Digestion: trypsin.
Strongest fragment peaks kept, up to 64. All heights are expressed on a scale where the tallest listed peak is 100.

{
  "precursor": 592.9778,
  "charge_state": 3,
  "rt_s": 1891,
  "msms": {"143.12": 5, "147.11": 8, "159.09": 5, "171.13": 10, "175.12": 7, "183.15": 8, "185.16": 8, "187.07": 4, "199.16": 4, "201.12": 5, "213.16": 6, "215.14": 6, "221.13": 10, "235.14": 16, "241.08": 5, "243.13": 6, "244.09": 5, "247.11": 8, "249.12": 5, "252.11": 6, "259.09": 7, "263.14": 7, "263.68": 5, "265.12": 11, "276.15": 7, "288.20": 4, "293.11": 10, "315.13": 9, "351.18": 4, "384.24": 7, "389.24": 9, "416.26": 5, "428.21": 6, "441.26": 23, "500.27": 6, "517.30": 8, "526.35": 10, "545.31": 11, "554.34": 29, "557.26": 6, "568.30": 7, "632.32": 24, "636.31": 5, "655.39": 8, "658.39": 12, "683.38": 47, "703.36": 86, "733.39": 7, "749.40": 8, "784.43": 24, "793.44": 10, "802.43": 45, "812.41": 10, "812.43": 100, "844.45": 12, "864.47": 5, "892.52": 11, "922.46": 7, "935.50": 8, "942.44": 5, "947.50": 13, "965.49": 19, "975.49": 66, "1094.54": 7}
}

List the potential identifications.
RVQGIEEYVADQLEK
Conf.: secure, 99%
Alternatives: none close

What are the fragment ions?
147.11 y1 | 187.07 internal AD | 215.14 internal IE-CO | 235.14 internal YV-CO | 241.08 internal EE-H2O | 243.13 internal IE | 244.09 internal DQ | 259.09 internal EE | 263.14 internal YV | 265.12 internal EY-CO | 276.15 y2 | 293.11 internal EY | 315.13 internal ADQ | 384.24 b3 | 389.24 y3 | 428.21 internal QGIE | 441.26 b4 | 500.27 y4-NH3 | 517.30 y4 | 526.35 a5 | 554.34 b5 | 632.32 y5 | 655.39 a6 | 683.38 b6 | 703.36 y6 | 784.43 a7 | 802.43 y7 | 812.43 b7 | 947.50 a8 | 965.49 y8 | 975.49 b8 | 1094.54 y9

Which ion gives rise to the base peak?
The signal at m/z 812.43 is annotated b7: the first 7 residues (RVQGIEE), charge 1+.

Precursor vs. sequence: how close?
The expected m/z is 592.9757, making the error +3.5 ppm.

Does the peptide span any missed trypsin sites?
The peptide has 1, after R1.